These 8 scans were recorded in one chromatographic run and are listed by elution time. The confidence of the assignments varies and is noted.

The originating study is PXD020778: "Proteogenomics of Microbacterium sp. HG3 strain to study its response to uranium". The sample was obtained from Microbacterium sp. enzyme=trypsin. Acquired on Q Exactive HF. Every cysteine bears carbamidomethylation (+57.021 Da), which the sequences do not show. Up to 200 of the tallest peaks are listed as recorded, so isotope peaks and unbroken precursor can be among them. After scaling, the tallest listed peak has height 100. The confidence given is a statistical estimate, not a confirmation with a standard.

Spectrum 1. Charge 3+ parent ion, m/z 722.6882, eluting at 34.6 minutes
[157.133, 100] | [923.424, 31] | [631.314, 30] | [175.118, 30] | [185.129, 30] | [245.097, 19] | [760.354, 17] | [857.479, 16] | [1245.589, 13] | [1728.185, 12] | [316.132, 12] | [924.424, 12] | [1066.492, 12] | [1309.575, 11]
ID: AIDSSGKVVPM[+15.9949]AAYEAEQQR
Match confidence: 0.65
Could also be: ALDSSGKVVPM[+15.9949]AAYEAEQQR, 0.20
What each peak is, assuming the first: 175.118: y1, 631.314: y5, 760.354: y6, 923.424: y7, 1309.575: y11, 185.129: b2, 857.479: b9, 1245.589: y11-CH4SO, 157.133: a2, 245.097: int(PM[+15.9949]), 316.132: int(PM[+15.9949]A), 924.424: y7 M+1

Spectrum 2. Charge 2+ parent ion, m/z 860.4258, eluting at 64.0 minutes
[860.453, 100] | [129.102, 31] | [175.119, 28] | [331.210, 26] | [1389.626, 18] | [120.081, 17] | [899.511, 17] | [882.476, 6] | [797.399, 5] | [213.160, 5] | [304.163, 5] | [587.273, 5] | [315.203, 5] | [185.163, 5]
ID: MEQGFLDPSRLDGVR
Match confidence: 0.60
What each peak is: 175.119: y1, 331.210: y3, 899.511: y8, 1389.626: b12, 882.476: y8-NH3, 120.081: imm F

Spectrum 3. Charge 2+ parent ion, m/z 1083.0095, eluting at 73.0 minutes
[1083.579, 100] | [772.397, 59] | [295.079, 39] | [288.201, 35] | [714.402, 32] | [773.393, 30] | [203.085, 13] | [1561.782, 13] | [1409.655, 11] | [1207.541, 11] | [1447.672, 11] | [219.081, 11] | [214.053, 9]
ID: M[+15.9949]ATGEVLGALAM[+15.9949]TDPGAGSDLR
Match confidence: 0.60
What each peak is: 288.201: y2, 772.397: y8, 1447.672: y15, 219.081: b2

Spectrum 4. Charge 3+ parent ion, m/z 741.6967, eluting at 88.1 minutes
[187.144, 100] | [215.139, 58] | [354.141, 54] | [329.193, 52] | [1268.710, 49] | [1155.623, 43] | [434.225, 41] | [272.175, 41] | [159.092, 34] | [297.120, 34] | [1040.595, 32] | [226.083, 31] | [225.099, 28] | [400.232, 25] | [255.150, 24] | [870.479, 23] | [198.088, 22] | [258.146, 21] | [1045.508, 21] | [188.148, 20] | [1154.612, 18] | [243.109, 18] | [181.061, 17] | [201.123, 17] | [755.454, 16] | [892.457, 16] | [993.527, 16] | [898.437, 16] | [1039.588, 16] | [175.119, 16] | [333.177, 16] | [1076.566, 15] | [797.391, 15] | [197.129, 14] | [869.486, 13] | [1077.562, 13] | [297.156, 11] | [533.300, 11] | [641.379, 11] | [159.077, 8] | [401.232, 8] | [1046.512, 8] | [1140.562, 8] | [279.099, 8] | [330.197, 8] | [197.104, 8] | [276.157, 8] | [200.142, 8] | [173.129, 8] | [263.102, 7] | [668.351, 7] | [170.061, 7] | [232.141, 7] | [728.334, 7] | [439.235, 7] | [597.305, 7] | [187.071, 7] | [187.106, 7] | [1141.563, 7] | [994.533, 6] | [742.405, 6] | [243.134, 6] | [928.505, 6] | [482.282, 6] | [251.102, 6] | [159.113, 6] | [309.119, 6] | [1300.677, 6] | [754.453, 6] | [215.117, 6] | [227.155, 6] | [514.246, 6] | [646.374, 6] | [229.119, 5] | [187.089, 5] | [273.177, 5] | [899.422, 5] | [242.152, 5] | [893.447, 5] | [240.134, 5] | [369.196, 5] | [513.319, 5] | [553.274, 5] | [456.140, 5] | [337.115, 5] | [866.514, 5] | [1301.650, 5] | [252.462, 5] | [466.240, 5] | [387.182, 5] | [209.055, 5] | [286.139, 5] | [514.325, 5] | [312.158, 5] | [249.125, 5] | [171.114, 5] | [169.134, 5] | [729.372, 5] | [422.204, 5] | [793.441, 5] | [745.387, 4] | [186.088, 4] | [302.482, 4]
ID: QNAGIFDISHM[+15.9949]AEFLVTGEK
Match confidence: 0.90
PTMs: oxidation on M11; Calculated monoisotopic mass: 2222.0678 Da; Error: +0.2 ppm; Intensity explained: 25%
What each peak is: 276.157: y2, 333.177: y3, 434.225: y4, 646.374: y6, 793.441: y7, 993.527: y9, 1140.562: y10, 243.109: b2, 258.146: y2-H2O, 1076.566: y10-CH4SO, 225.099: b2-H2O, 226.083: b2-NH3, 297.120: b3-NH3, 354.141: b4-NH3, 466.240: b5-H2O, 728.334: b7-H2O, 215.117: a2, 242.152: int(AGI), 994.533: y9 M+1, 1077.562: y10-CH4SO M+1, 1141.563: y10 M+1

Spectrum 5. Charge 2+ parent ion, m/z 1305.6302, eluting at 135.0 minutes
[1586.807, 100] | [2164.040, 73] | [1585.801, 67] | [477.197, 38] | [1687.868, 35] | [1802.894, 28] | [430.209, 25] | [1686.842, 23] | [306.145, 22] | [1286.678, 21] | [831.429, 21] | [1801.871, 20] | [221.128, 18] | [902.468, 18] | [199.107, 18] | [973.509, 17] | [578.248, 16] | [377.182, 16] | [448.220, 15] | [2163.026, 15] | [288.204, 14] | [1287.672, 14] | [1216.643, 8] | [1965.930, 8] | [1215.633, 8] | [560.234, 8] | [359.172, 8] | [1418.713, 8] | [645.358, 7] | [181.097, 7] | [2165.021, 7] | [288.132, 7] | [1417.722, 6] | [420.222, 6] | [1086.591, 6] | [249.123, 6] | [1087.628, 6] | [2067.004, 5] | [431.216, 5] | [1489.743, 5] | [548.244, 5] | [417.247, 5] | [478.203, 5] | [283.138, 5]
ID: TFGAAPTYDTPAMAELAAWVEEIR
Match confidence: 0.99
PTMs: none; Calculated monoisotopic mass: 2609.2472 Da; Error: -0.5 ppm; Intensity explained: 77%
What each peak is: 288.204: y2, 417.247: y3, 645.358: y5, 831.429: y6, 902.468: y7, 973.509: y8, 1086.591: y9, 1215.633: y10, 1286.678: y11, 1417.722: y12, 1585.801: y14, 1686.842: y15, 1801.871: y16, 2163.026: y19, 249.123: b2, 306.145: b3, 377.182: b4, 448.220: b5, 1965.930: b19, 288.132: b3-H2O, 359.172: b4-H2O, 430.209: b5-H2O, 221.128: a2, 420.222: a5, 181.097: int(PT-H2O), 199.107: int(PT), 477.197: int(PTYD), 578.248: int(PTYDT), 431.216: b5-H2O M+1, 478.203: int(PTYD) M+1, 1216.643: y10 M+1, 1287.672: y11 M+1, 1418.713: y12 M+1, 1586.807: y14 M+1

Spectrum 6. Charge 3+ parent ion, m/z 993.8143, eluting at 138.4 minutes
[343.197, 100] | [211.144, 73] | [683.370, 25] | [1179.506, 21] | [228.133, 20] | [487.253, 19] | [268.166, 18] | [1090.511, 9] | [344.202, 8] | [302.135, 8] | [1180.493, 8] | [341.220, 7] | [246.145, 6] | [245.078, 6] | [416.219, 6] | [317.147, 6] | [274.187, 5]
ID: NIIM[+15.9949]NDFADEIAAIYDEPVATTNVPIGG
Match confidence: 0.60
What each peak is: 246.145: y3, 343.197: y4, 228.133: b2, 341.220: b3, 1179.506: b10, 211.144: int(PI), 245.078: int(DE), 268.166: int(PVA), 317.147: int(TTN), 344.202: y4 M+1

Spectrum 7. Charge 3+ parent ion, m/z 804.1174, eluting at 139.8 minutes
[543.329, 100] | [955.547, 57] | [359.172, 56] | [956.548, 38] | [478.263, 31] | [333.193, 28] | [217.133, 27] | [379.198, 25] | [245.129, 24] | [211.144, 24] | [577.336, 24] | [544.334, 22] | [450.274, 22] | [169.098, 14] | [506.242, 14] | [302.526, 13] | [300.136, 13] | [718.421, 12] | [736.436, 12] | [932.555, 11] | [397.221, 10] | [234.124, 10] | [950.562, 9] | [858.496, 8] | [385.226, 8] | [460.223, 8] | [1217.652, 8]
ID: QPLGVVAAITPFNFPAMIPLWK
Match confidence: 0.90
PTMs: none; Calculated monoisotopic mass: 2409.3283 Da; Error: +0.9 ppm; Intensity explained: 90%
What each peak is: 333.193: y2, 543.329: y4, 858.496: y7, 955.547: y8, 736.436: b8, 950.562: b10, 379.198: b4-NH3, 478.263: b5-NH3, 577.336: b6-NH3, 718.421: b8-H2O, 932.555: b10-H2O, 169.098: int(PA), 211.144: int(PL), 217.133: int(PF-CO), 245.129: int(PF), 300.136: int(PAM), 359.172: int(PFN), 397.221: int(PLW), 460.223: int(TPFN), 506.242: int(PFNF), 544.334: y4 M+1, 956.548: y8 M+1

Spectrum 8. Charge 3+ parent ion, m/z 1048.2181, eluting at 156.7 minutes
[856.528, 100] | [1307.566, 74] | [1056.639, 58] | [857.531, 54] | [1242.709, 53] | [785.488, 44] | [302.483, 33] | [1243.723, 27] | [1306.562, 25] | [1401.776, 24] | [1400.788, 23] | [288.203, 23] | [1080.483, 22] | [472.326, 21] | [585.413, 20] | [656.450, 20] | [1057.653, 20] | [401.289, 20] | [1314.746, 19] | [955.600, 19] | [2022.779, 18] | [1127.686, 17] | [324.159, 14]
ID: YGPDTAGGLM[+15.9949]TPEPIILSADATVAEALALIR
Match confidence: 0.90
PTMs: oxidation on M10; Calculated monoisotopic mass: 3141.6268 Da; Error: +1.8 ppm; Intensity explained: 75%
What each peak is: 288.203: y2, 401.289: y3, 472.326: y4, 585.413: y5, 656.450: y6, 785.488: y7, 856.528: y8, 955.600: y9, 1056.639: y10, 1127.686: y11, 1242.709: y12, 1400.788: y14, 1080.483: b11, 1306.562: b13, 324.159: int(PEP), 857.531: y8 M+1, 1243.723: y12 M+1